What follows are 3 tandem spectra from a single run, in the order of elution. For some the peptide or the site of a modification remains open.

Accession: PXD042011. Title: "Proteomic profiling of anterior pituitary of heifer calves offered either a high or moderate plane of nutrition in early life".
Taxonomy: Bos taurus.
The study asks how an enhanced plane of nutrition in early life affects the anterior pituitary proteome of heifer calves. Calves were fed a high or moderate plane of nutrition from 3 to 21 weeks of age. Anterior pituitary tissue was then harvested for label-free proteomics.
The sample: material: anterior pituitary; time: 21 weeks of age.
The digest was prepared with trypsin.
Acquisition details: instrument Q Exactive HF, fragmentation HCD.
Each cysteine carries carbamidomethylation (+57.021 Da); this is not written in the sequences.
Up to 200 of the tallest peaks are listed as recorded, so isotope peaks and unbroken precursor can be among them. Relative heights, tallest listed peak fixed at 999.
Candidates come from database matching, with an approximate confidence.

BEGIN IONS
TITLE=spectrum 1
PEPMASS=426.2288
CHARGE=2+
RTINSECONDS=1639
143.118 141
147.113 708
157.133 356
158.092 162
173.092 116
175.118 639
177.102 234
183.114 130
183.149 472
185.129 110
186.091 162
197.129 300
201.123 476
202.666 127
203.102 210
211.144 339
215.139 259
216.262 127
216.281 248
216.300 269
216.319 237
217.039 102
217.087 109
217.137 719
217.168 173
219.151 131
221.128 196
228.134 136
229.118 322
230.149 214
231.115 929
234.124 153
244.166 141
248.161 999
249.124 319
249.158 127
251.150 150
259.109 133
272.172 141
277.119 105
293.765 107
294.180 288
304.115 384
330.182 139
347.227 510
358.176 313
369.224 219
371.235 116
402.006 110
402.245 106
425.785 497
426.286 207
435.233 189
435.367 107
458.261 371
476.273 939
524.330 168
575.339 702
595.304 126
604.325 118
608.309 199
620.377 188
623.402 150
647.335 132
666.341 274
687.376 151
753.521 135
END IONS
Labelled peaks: 147.113 y1 +K, 248.161 y2 +T, 347.227 y3 +V, 476.273 y4 +E, 575.339 y5 +V, 277.119 b2 +FE, 230.149 y2-H2O, 458.261 y4-H2O, 259.109 b2-H2O, 358.176 b3-H2O, 249.124 a2
Peptide candidates:
1. FEVEVTK	moderate, 80%
Measured neutral mass: 850.443 Da

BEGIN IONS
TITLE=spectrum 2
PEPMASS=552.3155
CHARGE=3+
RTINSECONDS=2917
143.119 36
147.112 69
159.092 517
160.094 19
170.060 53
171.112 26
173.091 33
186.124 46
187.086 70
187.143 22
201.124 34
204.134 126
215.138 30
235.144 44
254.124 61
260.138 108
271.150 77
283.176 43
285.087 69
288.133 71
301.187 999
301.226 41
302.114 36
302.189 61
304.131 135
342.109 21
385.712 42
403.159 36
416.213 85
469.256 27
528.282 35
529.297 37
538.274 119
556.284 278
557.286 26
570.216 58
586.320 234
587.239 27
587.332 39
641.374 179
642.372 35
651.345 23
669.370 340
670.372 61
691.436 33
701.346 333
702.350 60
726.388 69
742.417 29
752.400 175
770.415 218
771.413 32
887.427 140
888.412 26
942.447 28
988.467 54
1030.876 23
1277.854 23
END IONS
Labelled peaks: -
Peptide candidates: not identified
Measured neutral mass: 1653.925 Da
A peptide near this m/z would explain some peaks: NRPTSITWDGLDPGK, charge 3, m/z 552.95; its peaks: 147.112 y1, 204.134 y2, 271.150 b2, 301.187 y3, 416.213 y4, 529.297 y5, 556.284 b5, 586.320 y6, 669.370 b6, 701.346 y7, 770.415 b7, 887.427 y8, 988.467 y9

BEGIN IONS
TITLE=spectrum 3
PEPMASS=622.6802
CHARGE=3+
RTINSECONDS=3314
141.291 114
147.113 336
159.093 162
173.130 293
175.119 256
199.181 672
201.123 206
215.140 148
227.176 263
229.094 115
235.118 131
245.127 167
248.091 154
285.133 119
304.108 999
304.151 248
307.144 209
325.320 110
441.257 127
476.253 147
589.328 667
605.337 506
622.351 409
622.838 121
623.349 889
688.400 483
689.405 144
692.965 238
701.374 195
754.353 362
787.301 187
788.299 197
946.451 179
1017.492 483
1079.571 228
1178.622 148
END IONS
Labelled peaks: -
Peptide candidates: no peptide assigned
Measured neutral mass: 1865.019 Da